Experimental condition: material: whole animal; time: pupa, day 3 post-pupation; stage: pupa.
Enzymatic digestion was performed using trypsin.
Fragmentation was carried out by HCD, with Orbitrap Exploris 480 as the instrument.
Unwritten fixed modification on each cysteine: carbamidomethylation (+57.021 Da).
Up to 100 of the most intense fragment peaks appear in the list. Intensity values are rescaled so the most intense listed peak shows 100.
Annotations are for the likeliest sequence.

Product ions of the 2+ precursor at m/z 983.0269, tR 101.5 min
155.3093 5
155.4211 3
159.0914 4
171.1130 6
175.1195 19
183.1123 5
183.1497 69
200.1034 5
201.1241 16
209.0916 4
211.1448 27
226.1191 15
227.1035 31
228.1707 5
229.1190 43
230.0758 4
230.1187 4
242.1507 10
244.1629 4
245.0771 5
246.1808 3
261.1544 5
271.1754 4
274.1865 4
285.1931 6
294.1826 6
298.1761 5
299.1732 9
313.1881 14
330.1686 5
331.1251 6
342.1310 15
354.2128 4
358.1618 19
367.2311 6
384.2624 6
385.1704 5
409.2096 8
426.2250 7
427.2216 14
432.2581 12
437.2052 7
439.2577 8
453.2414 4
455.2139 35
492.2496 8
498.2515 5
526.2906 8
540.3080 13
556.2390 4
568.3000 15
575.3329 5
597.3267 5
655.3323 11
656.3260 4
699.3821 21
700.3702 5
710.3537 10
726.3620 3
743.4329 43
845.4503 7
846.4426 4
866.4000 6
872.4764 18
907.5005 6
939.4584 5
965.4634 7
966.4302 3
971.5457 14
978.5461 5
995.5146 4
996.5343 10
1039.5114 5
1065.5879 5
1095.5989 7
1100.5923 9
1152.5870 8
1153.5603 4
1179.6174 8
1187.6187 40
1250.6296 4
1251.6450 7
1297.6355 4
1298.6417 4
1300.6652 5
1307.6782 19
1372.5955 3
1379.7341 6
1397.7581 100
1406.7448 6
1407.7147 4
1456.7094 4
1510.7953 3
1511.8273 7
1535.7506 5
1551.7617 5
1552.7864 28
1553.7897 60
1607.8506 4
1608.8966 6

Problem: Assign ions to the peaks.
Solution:
246.1808 y2
743.4329 y7
872.4764 y8
971.5457 y9
1100.5923 y10
1187.6187 y11
1397.7581 y13
699.3821 y13^2
229.1190 b2
358.1618 b3
455.2139 b4
568.3000 b5
228.1707 y2-H2O
1379.7341 y13-H2O
437.2052 b4-H2O
201.1241 a2
330.1686 a3
427.2216 a4
540.3080 a5
298.1761 internal-PIS
342.1310 internal-DEP
385.1704 internal-EPAS
526.2906 internal-PISEV
597.3267 internal-PASEIV
655.3323 internal-PISEVE

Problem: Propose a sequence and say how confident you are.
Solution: LDEPIPISEVEPASEIVK
ID confidence: 0.99
Lower-ranked matches: none